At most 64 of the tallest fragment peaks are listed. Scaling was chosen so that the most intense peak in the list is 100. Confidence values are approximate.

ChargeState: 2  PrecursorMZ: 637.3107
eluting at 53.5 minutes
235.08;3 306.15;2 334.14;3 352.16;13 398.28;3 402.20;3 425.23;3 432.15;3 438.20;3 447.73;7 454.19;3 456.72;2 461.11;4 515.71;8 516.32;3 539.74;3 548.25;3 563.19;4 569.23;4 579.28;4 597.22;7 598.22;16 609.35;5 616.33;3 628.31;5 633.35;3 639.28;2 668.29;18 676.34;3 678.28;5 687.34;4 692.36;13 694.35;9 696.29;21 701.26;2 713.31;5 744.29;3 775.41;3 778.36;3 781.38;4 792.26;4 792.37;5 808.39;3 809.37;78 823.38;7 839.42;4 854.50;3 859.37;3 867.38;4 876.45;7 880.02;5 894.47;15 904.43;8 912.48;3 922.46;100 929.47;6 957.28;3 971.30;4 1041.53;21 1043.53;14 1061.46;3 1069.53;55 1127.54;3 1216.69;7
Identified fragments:
352.16 → y2
929.47 → y7
1043.53 → y8
597.22 → b5
696.29 → b6
809.37 → b7
922.46 → b8
1069.53 → b9
678.28 → b6-H2O
792.37 → b7-NH3
904.43 → b8-H2O
569.23 → a5
668.29 → a6
781.38 → a7
894.47 → a8
1041.53 → a9
628.31 → precursor-H2O++
ID: TENDHVLLFW
Estimated confidence: high, 99%
PTMs: none
Precursor error: -5.5 ppm
Explained intensity: 66%
From protein: Sortilin-related receptor (SORL1, Q92673)
Organism: Homo sapiens
Neutral mass: 1272.607 Da

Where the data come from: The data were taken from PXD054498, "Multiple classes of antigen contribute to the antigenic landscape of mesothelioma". Taxon: Homo sapiens. Pleural effusion cells lysed; HLA class I complexes immunoprecipitated with W6/32 on Protein A resin, eluted with 10% acetic acid, filtered through a 5 kDa cutoff; Evosep One Whisper 20 SPD, timsTOF Pro 2 DDA with iRT peptides. The sample: material: pleural effusion cells; clinical group: epithelioid malignant pleural mesothelioma; extract: HLA class I peptides (W6/32 immunoprecipitation). The samples were not digested with a protease. Instrument of acquisition: Bruker Daltonics timsTOF series.